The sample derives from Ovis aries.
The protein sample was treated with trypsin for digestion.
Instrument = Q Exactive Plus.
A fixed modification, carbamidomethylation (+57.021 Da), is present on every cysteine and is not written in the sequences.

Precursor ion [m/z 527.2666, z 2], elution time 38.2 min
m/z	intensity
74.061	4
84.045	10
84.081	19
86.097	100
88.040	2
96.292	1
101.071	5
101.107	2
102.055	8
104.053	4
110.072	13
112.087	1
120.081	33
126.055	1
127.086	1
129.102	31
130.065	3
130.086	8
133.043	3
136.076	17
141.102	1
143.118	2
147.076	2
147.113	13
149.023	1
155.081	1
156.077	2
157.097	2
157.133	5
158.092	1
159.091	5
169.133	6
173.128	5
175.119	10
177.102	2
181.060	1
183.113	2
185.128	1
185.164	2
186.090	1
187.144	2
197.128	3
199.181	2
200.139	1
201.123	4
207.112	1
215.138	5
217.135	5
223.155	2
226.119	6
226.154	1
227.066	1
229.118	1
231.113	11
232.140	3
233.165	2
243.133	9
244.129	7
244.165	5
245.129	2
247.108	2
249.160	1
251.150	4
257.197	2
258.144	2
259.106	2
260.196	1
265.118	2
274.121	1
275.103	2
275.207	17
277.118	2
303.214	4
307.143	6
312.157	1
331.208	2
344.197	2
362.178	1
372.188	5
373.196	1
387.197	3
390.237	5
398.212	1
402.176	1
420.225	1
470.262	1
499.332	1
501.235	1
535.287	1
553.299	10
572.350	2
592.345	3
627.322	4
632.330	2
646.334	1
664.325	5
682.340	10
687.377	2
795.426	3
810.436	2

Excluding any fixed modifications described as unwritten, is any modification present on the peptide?
Yes, the peptide bears cyclisation to pyroglutamate on the N-terminus.

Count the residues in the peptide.
Peptide length = 8 residues.

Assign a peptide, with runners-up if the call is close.
1. (-17.03)-QFLEYDKK, probability 0.99

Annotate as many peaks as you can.
a1 (84.045), immonium K-NH3 (84.081), immonium L/I (86.097), immonium D (88.040), immonium Q (101.071), immonium K (101.107), immonium E (102.055), immonium F (120.081), y1-H2O (129.102), y1-NH3 (130.086), immonium Y (136.076), y1 (147.113), int LE-CO (215.138), a2 (231.113), int LE (243.133), int DK (244.129), y2-H2O (257.197), b2 (259.106), y2 (275.207), a3 (344.197), b3 (372.188), y3 (390.237), y6 2+ (398.212), b4 (501.235), y4-H2O (535.287), y4 (553.299), y5-H2O (664.325), y5 (682.340), y6 (795.426)

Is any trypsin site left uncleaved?
The missed-cleavage count is 1, with no cut after K7.

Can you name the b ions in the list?
b2, b3 and b4.

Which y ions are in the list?
y1, y2, y3, y4, y5 and y6.